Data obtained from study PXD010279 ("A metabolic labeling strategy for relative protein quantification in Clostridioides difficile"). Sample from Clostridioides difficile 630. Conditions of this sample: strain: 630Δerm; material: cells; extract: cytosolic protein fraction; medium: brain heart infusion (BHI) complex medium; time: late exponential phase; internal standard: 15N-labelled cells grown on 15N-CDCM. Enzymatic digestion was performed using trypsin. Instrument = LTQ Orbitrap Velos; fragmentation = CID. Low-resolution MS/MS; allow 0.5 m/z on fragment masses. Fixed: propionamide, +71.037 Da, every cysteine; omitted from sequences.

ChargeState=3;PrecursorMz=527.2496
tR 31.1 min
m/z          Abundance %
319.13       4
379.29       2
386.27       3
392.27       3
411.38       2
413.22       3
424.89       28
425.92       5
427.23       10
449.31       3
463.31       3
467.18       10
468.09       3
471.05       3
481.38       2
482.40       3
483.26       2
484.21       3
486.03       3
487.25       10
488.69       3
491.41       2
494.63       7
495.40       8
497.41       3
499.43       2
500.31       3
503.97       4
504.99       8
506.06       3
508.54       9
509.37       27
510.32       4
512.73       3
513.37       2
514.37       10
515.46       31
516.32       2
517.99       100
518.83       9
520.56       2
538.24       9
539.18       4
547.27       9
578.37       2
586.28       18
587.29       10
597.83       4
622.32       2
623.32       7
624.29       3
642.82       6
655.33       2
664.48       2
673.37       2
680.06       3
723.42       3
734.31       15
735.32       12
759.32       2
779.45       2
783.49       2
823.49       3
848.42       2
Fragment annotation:
| m/z | ion |
|---|---|
| 386.27 | y3 |
| 487.25 | y4 |
| 586.28 | y5 |
| 673.37 | y6 |
| 779.45 | b7 |
| 547.27 | b10++ |
| 538.24 | b10-H2O++ |
Proposed peptide: YNEDGTVQSVTPNR (90%)
PTMs: none
Chemical formula: C65H102N20O26
Monoisotopic mass: 1578.7274 Da
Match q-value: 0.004
From protein: Radical SAM-superfamily protein (CD630_11580, Q18B18)
Protein positions: 212-225
Protein's organism: Clostridioides difficile
Observed mass: 1578.727 Da
Order taken from the database: Y1-V7, P12-R14